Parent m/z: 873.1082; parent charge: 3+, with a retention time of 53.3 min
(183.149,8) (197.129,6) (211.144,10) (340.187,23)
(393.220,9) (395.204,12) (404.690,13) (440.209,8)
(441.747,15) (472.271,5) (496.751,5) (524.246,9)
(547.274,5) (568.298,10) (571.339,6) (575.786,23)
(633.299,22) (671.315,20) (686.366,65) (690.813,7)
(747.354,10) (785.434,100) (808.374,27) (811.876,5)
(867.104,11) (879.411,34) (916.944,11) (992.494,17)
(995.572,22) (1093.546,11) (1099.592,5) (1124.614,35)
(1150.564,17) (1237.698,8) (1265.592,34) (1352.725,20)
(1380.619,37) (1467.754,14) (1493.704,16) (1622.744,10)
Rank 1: RAMIVDVPIELDN(+0.98)GTIAHFEGYR (0.99)
Elemental formula: C116H181N31O36S
Precursor error: +0.8 ppm
Backbone bonds with an ion: 17 of 22
Source protein: Glutamate dehydrogenase (gdhA1, Q0KEF0)
Measured neutral mass: 2616.303 Da
Order taken from the database: R1-I4, G21-R23
What each peak is: 395.204 (y(3)) | 524.246 (y(4)) | 671.315 (y(5)) | 808.374 (y(6)) | 404.690 (y(6)^2+) | 879.411 (y(7)) | 440.209 (y(7)^2+) | 992.494 (y(8)) | 496.751 (y(8)^2+) | 1093.546 (y(9)) | 547.274 (y(9)^2+) | 1150.564 (y(10)) | 575.786 (y(10)^2+) | 1265.592 (y(11)) | 633.299 (y(11)^2+) | 1380.619 (y(12)) | 690.813 (y(12)^2+) | 1493.704 (y(13)) | 747.354 (y(13)^2+) | 1622.744 (y(14)) | 811.876 (y(14)^2+) | 916.944 (y(16)^2+) | 472.271 (b(4)) | 571.339 (b(5)) | 686.366 (b(6)) | 785.434 (b(7)) | 393.220 (b(7)^2+) | 441.747 (b(8)^2+) | 995.572 (b(9)) | 1124.614 (b(10)) | 1237.698 (b(11)) | 1352.725 (b(12)) | 1467.754 (b(13)) | 867.104 (p-H2O^3+) | 183.149 (int. PI-CO) | 197.129 (int. VP) | 211.144 (int. PI) | 340.187 (int. PIE) | 568.298 (int. PIELD)

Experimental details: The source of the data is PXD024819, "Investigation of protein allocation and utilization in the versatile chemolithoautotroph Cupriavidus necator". Species of origin: Cupriavidus necator H16. Sample details: strain: H16 (DSM 428); genome: GCA_000009285.2; material: whole cells; setting: chemostat steady state; medium: minimal medium, ammonium limitation (fructose carbon source); dilution rate: 0.20 per hour. Enzyme: trypsin. Peptides were fragmented with HCD and the spectra were recorded on Q Exactive HF.